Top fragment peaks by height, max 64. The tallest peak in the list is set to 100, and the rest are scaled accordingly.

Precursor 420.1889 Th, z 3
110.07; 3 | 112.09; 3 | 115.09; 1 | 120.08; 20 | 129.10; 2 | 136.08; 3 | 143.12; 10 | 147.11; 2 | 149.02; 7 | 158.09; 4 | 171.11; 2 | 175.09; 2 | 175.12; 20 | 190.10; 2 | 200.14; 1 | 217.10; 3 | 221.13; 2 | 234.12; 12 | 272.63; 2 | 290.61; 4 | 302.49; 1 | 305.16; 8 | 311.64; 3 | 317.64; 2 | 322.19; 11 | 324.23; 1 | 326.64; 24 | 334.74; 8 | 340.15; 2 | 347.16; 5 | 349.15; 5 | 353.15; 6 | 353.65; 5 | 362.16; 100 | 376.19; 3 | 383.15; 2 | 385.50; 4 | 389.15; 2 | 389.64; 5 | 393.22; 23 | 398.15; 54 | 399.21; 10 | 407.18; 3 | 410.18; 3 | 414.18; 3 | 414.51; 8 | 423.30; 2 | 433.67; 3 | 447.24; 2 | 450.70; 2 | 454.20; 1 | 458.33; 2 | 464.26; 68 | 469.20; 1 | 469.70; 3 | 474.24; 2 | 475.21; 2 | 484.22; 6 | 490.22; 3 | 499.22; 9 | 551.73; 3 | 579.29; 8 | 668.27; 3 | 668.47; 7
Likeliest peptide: NFPSPVDAAFR with a calcium ion in place of two protons (+37.947 Da) (unlocalised) (highly likely)
From protein: Hemopexin (HPX, P02790); Residues: 92-102; Observed mass: 1257.545 Da
Peak labels: {"112.09": "immonium R-NH3", "120.08": "immonium F", "158.09": "y1-NH3+", "175.12": "y1+", "234.12": "a2+", "305.16": "y2-NH3+", "322.19": "y2+", "376.19": "y3-NH3+", "393.22": "y3+", "407.18": "y7++", "414.18": "prec-H2O+++", "414.51": "prec-NH3+++", "447.24": "y4-NH3+", "450.70": "y8++", "464.26": "y4+", "490.22": "y9-H2O++", "499.22": "y9++"}

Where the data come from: Sample from Homo sapiens. The protease used was trypsin. The spectra were recorded on Q Exactive HF.